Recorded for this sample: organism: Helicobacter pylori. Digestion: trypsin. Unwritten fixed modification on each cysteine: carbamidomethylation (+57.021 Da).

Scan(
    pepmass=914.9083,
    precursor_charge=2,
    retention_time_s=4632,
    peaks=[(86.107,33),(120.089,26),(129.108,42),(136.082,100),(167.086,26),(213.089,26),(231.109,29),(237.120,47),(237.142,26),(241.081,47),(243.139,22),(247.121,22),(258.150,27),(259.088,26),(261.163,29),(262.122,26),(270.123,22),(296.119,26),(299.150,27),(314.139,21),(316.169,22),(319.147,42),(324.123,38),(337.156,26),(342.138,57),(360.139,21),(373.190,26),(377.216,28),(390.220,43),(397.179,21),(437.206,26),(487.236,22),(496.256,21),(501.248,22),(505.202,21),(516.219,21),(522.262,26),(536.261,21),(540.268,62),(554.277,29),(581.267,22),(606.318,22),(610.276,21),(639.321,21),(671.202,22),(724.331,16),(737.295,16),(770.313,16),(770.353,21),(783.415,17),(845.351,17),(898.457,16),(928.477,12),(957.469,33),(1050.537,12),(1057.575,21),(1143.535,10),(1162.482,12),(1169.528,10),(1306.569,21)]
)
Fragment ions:
- 540.268: y4
- 342.138: b3-H2O
- 241.081: b2-H2O
- 957.469: y9
- 377.216: y3
- 258.150: y2-H2O
- 262.122: int(GGF)
- 259.088: b2
- 522.262: y4-H2O
- 360.139: b3
- 505.202: b4-H2O
- 639.321: y5
- 1143.535: y11
Potential peptides:
- EETYYSVGGGFVYTEK (confidence 0.90)
Calculated monoisotopic mass: 1827.8203 Da
Precursor mass error: -10.0 ppm
Explained intensity: 25%
From protein: L-serine dehydratase (sdaA, P56072)
Protein positions: 140-155
Protein's organism: Helicobacter pylori
Order not shown by the fragments: S6-V7, G8-F11, T14-K16